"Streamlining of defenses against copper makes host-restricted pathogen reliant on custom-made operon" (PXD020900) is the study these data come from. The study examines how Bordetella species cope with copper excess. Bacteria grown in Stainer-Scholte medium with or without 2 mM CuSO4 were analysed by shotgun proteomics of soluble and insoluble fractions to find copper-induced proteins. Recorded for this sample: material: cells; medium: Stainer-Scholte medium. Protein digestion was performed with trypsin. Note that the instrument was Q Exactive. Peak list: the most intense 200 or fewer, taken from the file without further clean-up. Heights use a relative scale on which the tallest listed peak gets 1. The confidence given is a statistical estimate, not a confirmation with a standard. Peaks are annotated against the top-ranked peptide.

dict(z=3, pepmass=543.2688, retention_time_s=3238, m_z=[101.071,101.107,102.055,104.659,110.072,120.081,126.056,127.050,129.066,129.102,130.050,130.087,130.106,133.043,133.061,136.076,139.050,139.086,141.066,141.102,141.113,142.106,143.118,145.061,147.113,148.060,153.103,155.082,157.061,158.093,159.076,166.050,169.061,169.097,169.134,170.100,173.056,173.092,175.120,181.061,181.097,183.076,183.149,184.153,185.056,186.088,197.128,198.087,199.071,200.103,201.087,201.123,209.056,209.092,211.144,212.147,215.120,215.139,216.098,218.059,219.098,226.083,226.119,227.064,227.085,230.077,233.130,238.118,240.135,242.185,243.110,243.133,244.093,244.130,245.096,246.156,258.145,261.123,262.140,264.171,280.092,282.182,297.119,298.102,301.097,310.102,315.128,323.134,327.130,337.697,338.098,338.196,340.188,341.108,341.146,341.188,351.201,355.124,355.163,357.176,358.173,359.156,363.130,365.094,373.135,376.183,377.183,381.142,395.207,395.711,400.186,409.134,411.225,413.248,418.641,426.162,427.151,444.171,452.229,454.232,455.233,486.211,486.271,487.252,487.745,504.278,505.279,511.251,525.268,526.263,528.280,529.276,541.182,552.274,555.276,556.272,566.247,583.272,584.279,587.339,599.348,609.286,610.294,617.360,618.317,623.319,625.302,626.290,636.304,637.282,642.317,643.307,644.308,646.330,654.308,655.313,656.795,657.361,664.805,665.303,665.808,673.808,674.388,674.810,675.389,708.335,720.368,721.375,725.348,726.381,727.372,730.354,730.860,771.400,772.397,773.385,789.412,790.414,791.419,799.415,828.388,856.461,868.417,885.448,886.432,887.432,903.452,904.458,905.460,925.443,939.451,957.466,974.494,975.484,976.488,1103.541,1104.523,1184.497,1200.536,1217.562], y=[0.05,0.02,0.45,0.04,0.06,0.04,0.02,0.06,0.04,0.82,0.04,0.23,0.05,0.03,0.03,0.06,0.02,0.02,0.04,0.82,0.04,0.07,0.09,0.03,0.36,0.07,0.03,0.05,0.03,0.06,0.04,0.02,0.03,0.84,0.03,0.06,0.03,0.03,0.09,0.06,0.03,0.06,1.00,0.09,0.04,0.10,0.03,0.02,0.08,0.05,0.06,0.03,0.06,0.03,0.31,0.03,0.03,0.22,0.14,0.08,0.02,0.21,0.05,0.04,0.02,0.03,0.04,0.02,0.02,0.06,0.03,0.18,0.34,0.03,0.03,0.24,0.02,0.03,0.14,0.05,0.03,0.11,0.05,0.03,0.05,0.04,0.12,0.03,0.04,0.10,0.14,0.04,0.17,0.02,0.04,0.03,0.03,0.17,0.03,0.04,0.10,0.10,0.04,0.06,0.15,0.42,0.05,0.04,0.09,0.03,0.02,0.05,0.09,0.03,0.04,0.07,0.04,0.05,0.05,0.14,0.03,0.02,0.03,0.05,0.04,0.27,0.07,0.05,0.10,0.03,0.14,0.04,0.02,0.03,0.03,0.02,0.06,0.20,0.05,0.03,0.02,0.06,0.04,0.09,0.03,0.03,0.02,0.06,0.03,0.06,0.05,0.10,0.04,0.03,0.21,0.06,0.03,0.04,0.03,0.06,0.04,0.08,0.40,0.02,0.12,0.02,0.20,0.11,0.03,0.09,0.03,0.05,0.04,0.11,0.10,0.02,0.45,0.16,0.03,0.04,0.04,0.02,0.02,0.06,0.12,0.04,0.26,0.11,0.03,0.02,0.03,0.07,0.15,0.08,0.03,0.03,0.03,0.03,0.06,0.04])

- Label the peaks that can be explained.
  {"147.113": "y(1)", "262.140": "y(2)", "376.183": "y(3)", "504.278": "y(4)", "617.360": "y(5)", "674.388": "y(6)", "337.697": "y(6)++", "789.412": "y(7)", "395.207": "y(7)++", "903.452": "y(8)", "452.229": "y(8)++", "974.494": "y(9)", "487.745": "y(9)++", "1103.541": "y(10)", "552.274": "y(10)++", "1217.562": "y(11)", "609.286": "y(11)++", "673.808": "y(12)++", "730.354": "y(13)++", "169.097": "b(2)", "282.182": "b(3)", "411.225": "b(4)", "525.268": "b(5)", "654.308": "b(6)", "725.348": "b(7)", "129.102": "y(1)-H2O", "130.087": "y(1)-NH3", "244.130": "y(2)-H2O", "358.173": "y(3)-H2O", "359.156": "y(3)-NH3", "486.271": "y(4)-H2O", "487.252": "y(4)-NH3", "599.348": "y(5)-H2O", "657.361": "y(6)-NH3", "771.400": "y(7)-H2O", "885.448": "y(8)-H2O", "886.432": "y(8)-NH3", "957.466": "y(9)-NH3", "1200.536": "y(11)-NH3", "664.805": "y(12)-H2O++", "665.303": "y(12)-NH3++", "264.171": "b(3)-H2O", "636.304": "b(6)-H2O", "637.282": "b(6)-NH3", "141.102": "a(2)", "145.061": "internal-N(+0.98)G-CO", "158.093": "internal-AN-CO", "173.056": "internal-N(+0.98)G", "173.092": "internal-EA-CO", "183.076": "internal-EA-H2O", "183.149": "internal-PI-CO", "186.088": "internal-AN", "201.087": "internal-EA", "211.144": "internal-PI", "215.139": "internal-IE-CO", "216.098": "internal-EN-CO", "226.083": "internal-EN-H2O", "230.077": "internal-NN(+0.98)", "242.185": "internal-LK", "243.133": "internal-IE", "244.093": "internal-EN", "297.119": "internal-NEA-H2O", "315.128": "internal-NEA", "340.188": "internal-PIE", "355.124": "internal-ENE-H2O", "357.176": "internal-IEN", "373.135": "internal-ENE", "400.186": "internal-NN(+0.98)GL", "413.248": "internal-GLKN", "444.171": "internal-ENEA", "454.232": "internal-PIEN", "583.272": "internal-PIENE", "101.107": "imm(K)", "102.055": "imm(E)", "130.106": "y(1)-H2O isotope", "142.106": "a(2) isotope", "170.100": "b(2) isotope", "184.153": "internal-PI-CO isotope", "212.147": "internal-PI isotope", "227.085": "internal-EN-H2O isotope", "245.096": "internal-EN isotope", "338.196": "y(6)++ isotope", "341.188": "internal-PIE isotope", "377.183": "y(3) isotope", "395.711": "y(7)++ isotope", "455.233": "internal-PIEN isotope", "505.279": "y(4) isotope", "584.279": "internal-PIENE isotope", "655.313": "b(6) isotope", "665.808": "y(12)-NH3++ isotope", "675.389": "y(6) isotope", "730.860": "y(13)++ isotope", "772.397": "y(7)-H2O isotope", "790.414": "y(7) isotope", "791.419": "y(7) 2nd isotope", "887.432": "y(8)-NH3 isotope", "904.458": "y(8) isotope", "905.460": "y(8) 2nd isotope"}

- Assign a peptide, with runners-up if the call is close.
  APIENEANN(+0.98)GLKNDK, 99%

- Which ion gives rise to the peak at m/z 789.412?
  Peak at m/z 789.412, assigned y(7): the last 7 residues (NGLKNDK), charge 1+.

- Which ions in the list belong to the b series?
  b2, b3, b4, b5, b6 and b7.